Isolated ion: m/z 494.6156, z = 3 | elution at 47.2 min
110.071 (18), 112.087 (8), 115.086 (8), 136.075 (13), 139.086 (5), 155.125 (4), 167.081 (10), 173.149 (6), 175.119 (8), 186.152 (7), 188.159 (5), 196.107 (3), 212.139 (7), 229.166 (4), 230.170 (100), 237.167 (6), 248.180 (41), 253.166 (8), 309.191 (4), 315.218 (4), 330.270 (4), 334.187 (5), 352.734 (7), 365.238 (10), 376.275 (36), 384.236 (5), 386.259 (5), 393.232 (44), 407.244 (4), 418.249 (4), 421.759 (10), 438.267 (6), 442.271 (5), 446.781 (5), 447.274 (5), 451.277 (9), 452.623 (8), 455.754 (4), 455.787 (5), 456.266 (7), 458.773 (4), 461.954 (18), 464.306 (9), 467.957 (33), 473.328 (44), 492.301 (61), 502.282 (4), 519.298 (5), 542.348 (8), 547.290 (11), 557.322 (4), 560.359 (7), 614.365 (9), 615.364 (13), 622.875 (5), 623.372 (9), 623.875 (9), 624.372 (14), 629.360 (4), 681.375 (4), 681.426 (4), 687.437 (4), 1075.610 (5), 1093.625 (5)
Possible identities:
  [TMT6plex]-YVPPRS[Phospho]PK[TMT6plex] [0.99]
Calculated monoisotopic mass: 1480.8209 Da
Precursor mass error: +2.7 ppm
Intensity explained: 51%
Bond coverage: 5 of 7
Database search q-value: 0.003
From protein: La-related protein 4 (LARP4, Q71RC2)
Location: 717-724
Taxon: Homo sapiens
Neutral mass: 1480.825 Da
Peptide ends: one end was not made by the enzyme
Stretches of unproven order: P3-R5
Labelled peaks:
112.087 imm(R-NH3)
136.075 imm(Y)
230.170 cleaved tag
237.167 y2++
365.238 a1
376.275 y1
393.232 b1
421.759 b5++
446.781 y6-H3PO4++
456.266 b6-H3PO4++
461.954 precursor-H3PO4+++
464.306 a2
473.328 y2
492.301 b2
542.348 y3-H3PO4

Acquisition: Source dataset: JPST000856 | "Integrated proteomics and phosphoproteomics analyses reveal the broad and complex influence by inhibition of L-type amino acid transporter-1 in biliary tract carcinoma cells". The specimen is from Homo sapiens. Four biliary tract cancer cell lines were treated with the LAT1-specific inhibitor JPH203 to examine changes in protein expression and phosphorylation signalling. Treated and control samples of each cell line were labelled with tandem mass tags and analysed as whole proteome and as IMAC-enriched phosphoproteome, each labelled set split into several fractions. Recorded for this sample: strain: HuCCT1; material: biliary tract cancer cells; extract: IMAC phosphopeptide enrichment. Enzyme: trypsin. MS instrument: Q Exactive.